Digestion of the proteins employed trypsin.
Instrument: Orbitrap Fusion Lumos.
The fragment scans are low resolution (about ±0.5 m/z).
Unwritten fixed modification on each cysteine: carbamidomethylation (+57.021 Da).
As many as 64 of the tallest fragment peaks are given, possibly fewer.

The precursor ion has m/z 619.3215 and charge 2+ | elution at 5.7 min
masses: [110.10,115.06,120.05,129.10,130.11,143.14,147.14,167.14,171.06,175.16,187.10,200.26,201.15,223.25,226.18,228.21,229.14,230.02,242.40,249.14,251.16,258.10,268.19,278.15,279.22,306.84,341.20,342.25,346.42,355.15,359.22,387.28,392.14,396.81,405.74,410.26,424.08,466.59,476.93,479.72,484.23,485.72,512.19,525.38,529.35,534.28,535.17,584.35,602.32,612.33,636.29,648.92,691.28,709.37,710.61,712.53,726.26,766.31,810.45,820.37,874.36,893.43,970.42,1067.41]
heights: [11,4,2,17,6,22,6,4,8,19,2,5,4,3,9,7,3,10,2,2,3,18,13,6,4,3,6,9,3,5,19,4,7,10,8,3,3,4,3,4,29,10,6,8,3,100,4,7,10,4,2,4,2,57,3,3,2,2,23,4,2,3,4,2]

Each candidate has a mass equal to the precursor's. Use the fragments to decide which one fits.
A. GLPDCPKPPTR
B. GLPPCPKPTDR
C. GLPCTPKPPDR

C, peptide GLPCTPKPPDR.

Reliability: 99%
Fragment annotation: 534.28 is y9^2, 709.37 is y6, 484.23 is y4, 810.45 is y7, 143.14 is a2, 175.16 is y1, 268.19 is b3, 396.81 is y7-H2O^2, 485.72 is y8^2, 405.74 is y7^2, 525.38 is y9-H2O^2, 171.06 is b2, 355.15 is y6^2, 387.28 is y3, 612.33 is y5, 970.42 is y8, 529.35 is b5, 306.84 is y5^2, 410.26 is b4-H2O